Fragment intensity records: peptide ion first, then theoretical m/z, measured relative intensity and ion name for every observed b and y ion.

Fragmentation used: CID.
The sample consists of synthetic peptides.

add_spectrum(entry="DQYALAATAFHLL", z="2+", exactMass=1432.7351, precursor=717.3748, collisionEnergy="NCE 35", peaks=[
    (1302.648,4,"b12"),
    (1190.657,60,"y11"),
    (1189.564,50,"b11"),
    (1052.505,30,"b10"),
    (1027.594,28,"y10"),
    (956.556,47,"y9"),
    (905.436,25,"b9"),
    (843.472,100,"y8"),
    (834.399,58,"b8"),
    (772.435,82,"y7"),
    (733.352,36,"b7"),
    (701.398,76,"y6"),
    (662.314,54,"b6"),
    (659.861,6,"y12++"),
    (651.828,30,"b12++"),
    (600.350,80,"y5"),
    (595.832,59,"y11++"),
    (591.277,44,"b5"),
    (529.313,64,"y4"),
    (514.300,1,"y10++"),
    (478.782,5,"y9++"),
    (478.193,26,"b4"),
    (407.156,19,"b3"),
    (382.245,33,"y3"),
    (245.186,14,"y2"),
    (244.093,12,"b2")
])

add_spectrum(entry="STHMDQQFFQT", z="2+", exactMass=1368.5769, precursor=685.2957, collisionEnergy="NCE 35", peaks=[
    (1250.526,1,"b10"),
    (1122.467,37,"b9"),
    (975.399,46,"b8"),
    (913.405,2,"y7"),
    (828.331,27,"b7"),
    (798.378,3,"y6"),
    (700.272,11,"b6"),
    (670.320,9,"y5"),
    (641.780,4,"y10++"),
    (625.767,100,"b10++"),
    (591.256,10,"y9++"),
    (572.213,11,"b5"),
    (561.737,20,"b9++"),
    (542.261,9,"y4"),
    (488.203,5,"b8++"),
    (457.186,4,"b4"),
    (414.669,7,"b7++"),
    (395.193,10,"y3"),
    (326.146,3,"b3"),
    (248.124,9,"y2")
])

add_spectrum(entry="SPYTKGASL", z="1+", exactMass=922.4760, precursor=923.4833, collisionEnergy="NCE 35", peaks=[
    (836.451,4,"y8"),
    (792.389,74,"b8"),
    (739.398,25,"y7"),
    (705.357,100,"b7"),
    (634.320,20,"b6"),
    (577.298,45,"b5"),
    (576.335,50,"y6"),
    (475.287,22,"y5"),
    (449.203,28,"b4"),
    (348.155,9,"b3")
])

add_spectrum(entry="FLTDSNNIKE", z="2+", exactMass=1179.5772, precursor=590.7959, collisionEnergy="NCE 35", peaks=[
    (1033.531,11,"b9"),
    (920.432,100,"y8"),
    (905.436,51,"b8"),
    (819.384,14,"y7"),
    (792.352,3,"b7"),
    (704.357,11,"y6"),
    (617.325,5,"y5"),
    (564.266,5,"b5"),
    (517.269,8,"b9++"),
    (503.282,3,"y4"),
    (477.234,8,"b4"),
    (460.720,11,"y8++"),
    (389.239,3,"y3"),
    (362.207,11,"b3"),
    (276.155,32,"y2"),
    (261.160,27,"b2")
])

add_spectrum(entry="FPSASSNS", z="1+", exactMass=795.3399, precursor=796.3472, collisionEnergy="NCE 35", peaks=[
    (691.305,78,"b7"),
    (649.279,100,"y7"),
    (577.262,24,"b6"),
    (552.226,17,"y6"),
    (490.230,45,"b5"),
    (465.194,3,"y5"),
    (403.198,57,"b4"),
    (394.157,10,"y4"),
    (332.160,23,"b3"),
    (307.125,7,"y3"),
    (245.128,3,"b2")
])

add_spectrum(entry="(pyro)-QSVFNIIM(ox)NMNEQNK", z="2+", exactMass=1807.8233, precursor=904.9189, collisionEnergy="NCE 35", peaks=[
    (1662.725,2,"b14"),
    (1548.682,3,"b13"),
    (1420.624,11,"b12"),
    (1364.630,6,"y11"),
    (1291.581,3,"b11"),
    (1250.587,9,"y10"),
    (1177.538,23,"b10"),
    (1137.503,53,"y9"),
    (1046.498,5,"b9"),
    (1024.419,39,"y8"),
    (932.455,13,"b8"),
    (877.383,86,"y7"),
    (849.403,100,"y14++"),
    (805.887,8,"y13++"),
    (785.419,36,"b7"),
    (763.340,9,"y6"),
    (756.353,31,"y12++"),
    (682.818,6,"y11++"),
    (672.335,78,"b6"),
    (632.300,25,"y5"),
    (625.797,3,"y10++"),
    (569.255,2,"y9++"),
    (559.251,10,"b5"),
    (518.257,9,"y4"),
    (512.713,26,"y8++"),
    (445.208,7,"b4"),
    (439.195,1,"y7++"),
    (389.214,7,"y3"),
    (298.140,2,"b3"),
    (261.156,2,"y2")
])

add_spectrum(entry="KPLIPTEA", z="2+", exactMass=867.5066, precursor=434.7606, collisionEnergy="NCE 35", peaks=[
    (779.466,22,"b7"),
    (650.424,14,"b6"),
    (643.366,2,"y6"),
    (549.376,3,"b5"),
    (530.282,3,"y5"),
    (452.323,79,"b4"),
    (417.198,100,"y4"),
    (390.237,61,"b7++"),
    (339.239,4,"b3"),
    (325.715,2,"b6++"),
    (320.145,3,"y3"),
    (226.155,4,"b2"),
    (219.098,4,"y2")
])

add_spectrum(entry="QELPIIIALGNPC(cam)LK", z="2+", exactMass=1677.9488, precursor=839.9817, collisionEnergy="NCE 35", peaks=[
    (1550.897,2,"y14"),
    (1532.850,8,"b14"),
    (1421.855,8,"y13"),
    (1419.766,2,"b13"),
    (1308.771,79,"y12"),
    (1259.736,1,"b12"),
    (1211.718,2,"y11"),
    (1162.683,28,"b11"),
    (1098.634,30,"y10"),
    (1048.640,17,"b10"),
    (991.619,34,"b9"),
    (985.550,60,"y9"),
    (878.535,19,"b8"),
    (872.466,77,"y8"),
    (807.497,50,"b7"),
    (801.429,44,"y7"),
    (775.952,13,"y14++"),
    (711.431,18,"y13++"),
    (694.413,22,"b6"),
    (688.345,100,"y6"),
    (654.889,9,"y12++"),
    (631.323,30,"y5"),
    (606.363,1,"y11++"),
    (581.329,8,"b5"),
    (549.821,2,"y10++"),
    (517.280,48,"y4"),
    (468.245,3,"b4"),
    (420.228,2,"y3"),
    (371.193,27,"b3"),
    (258.108,5,"b2")
])

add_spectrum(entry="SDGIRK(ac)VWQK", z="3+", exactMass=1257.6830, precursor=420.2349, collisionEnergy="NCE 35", peaks=[
    (586.333,6,"y9++"),
    (560.319,2,"y4"),
    (556.796,1,"b9++"),
    (529.273,100,"b5"),
    (500.309,4,"y7++"),
    (492.767,2,"b8++"),
    (461.251,11,"y3"),
    (443.767,11,"y6++"),
    (399.727,14,"b7++"),
    (373.172,3,"b4"),
    (350.193,1,"b6++"),
    (275.171,1,"y2"),
    (260.088,1,"b3"),
    (203.066,13,"b2"),
    (147.113,2,"y1")
])

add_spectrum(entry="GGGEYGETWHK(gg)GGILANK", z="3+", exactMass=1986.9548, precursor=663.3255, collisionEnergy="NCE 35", peaks=[
    (1074.427,2,"b10"),
    (937.369,9,"b9"),
    (921.432,4,"b17++"),
    (914.542,3,"y8"),
    (908.952,7,"y15++"),
    (864.410,5,"b16++"),
    (844.431,62,"y14++"),
    (828.892,3,"b15++"),
    (772.350,3,"b14++"),
    (762.900,100,"y13++"),
    (751.289,2,"b8"),
    (734.389,6,"y12++"),
    (715.808,3,"b13++"),
    (687.297,4,"b12++"),
    (672.404,5,"y7"),
    (669.867,4,"y11++"),
    (650.242,6,"b7"),
    (619.344,11,"y10++"),
    (615.382,3,"y6"),
    (526.304,6,"y9++"),
    (521.199,4,"b6"),
    (464.178,7,"b5"),
    (457.775,4,"y8++"),
    (445.277,4,"y4"),
    (332.193,2,"y3"),
    (301.114,6,"b4"),
    (261.156,2,"y2")
])

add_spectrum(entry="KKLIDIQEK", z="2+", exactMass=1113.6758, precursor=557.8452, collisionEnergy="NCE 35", peaks=[
    (986.588,27,"y8"),
    (968.578,31,"b8"),
    (858.493,42,"y7"),
    (839.535,12,"b7"),
    (745.409,20,"y6"),
    (711.476,6,"b6"),
    (632.325,13,"y5"),
    (598.392,20,"b5"),
    (517.298,30,"y4"),
    (493.798,100,"y8++"),
    (484.792,6,"b8++"),
    (483.365,13,"b4"),
    (429.750,2,"y7++"),
    (420.271,19,"b7++"),
    (404.214,2,"y3"),
    (373.208,9,"y6++"),
    (370.281,15,"b3"),
    (356.242,4,"b6++"),
    (316.666,1,"y5++"),
    (276.155,5,"y2"),
    (259.153,2,"y4++"),
    (257.197,7,"b2"),
    (242.186,8,"b4++")
])